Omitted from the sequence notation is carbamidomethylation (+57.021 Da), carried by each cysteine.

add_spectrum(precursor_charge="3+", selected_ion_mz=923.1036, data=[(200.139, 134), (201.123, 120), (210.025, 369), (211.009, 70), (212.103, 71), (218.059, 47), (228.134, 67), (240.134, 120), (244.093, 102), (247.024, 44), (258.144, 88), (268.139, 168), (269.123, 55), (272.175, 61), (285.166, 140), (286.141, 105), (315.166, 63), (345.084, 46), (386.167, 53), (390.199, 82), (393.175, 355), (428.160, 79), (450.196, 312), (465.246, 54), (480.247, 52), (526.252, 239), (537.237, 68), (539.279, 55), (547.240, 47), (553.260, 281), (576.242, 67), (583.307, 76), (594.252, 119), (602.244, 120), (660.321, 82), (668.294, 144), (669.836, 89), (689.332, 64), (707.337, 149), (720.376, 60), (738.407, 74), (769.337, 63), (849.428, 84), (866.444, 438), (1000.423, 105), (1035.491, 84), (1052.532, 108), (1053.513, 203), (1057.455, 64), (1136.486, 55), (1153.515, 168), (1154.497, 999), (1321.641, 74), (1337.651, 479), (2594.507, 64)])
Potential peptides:
1) QRPGQGLEWIGDIYPGSGSTN(+0.98)YNEK, confident
Elemental formula: C121H179N33O42; Calculated mass: 2766.2885 Da; Mass error: +0.2 ppm; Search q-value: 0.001; Residues whose order the peaks leave open: Q1-R2, P3-E8, G11-D12, I13-Y14, S17-S19, N23-K25
Peak identities: 1154.497 y11, 1337.651 b12, 866.444 b8, 553.260 y4, 268.139 b2-NH3, 668.294 y5, 285.166 b2, 1052.532 b9, 1000.423 y9, 286.141 internal IGD, 244.093 internal NE, 258.144 y2-H2O, 1035.491 b9-NH3, 849.428 b8-NH3, 390.199 y3, 660.321 b12-H2O++, 583.307 b10++, 1057.455 y10, 769.337 y6, 720.376 b7-NH3, 1136.486 y11-H2O, 386.167 internal PGSGS

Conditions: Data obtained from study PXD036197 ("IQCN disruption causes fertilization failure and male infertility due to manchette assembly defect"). Biological source: Mus musculus. The sample: strain: C57BL/6J; material: testis; time: 8 weeks of age; extract: calmodulin immunoprecipitation eluate. The enzyme used for digestion was trypsin. Tandem mass spectra were obtained on Q Exactive HF. Fragments with a clear isotope pattern were recalculated as singly charged ions.